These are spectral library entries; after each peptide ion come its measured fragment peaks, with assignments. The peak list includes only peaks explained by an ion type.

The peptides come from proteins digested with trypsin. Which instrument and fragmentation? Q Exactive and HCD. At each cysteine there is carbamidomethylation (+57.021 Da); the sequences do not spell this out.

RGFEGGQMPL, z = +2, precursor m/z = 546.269
(835.388 100%) <a8>
(229.155 87%) <y2>
(732.342 49%) <b7>
(704.348 31%) <a7>
(863.381 18%) <b8>
(604.284 15%) <b6>
(490.238 8%) <b4>
(715.318 7%) <b7-NH3>
(274.135 2%) <b5²⁺>
(587.263 1%) <b6-NH3>
(462.248 1%) <a4>
(344.170 1%) <b3-NH3>
Conf.: confident

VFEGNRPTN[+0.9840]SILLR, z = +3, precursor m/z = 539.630
(601.404 100%) <y5>
(685.872 59%) <y12²⁺>
(621.353 57%) <y11²⁺>
(219.150 53%) <a2>
(914.530 49%) <y8>
(759.407 30%) <y13²⁺>
(716.427 25%) <y6>
(676.870 20%) <y12-H2O²⁺>
(271.178 13%) <y2-NH3>
(288.204 6%) <y2>
(457.217 6%) <int(EGNR)>
Conf.: confident

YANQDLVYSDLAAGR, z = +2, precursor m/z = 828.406
(852.421 100%) <y8>
(487.298 62%) <y5>
(951.490 59%) <y9>
(1064.575 40%) <y10>
(186.087 39%) <int(AN)>
(207.113 21%) <a2>
(689.358 18%) <y7>
(357.178 14%) <int(QDL)>
(328.185 13%) <int(DLV)>
(244.092 11%) <int(QD)>
(243.110 10%) <int(NQ)>
(235.108 10%) <b2>
Conf.: confident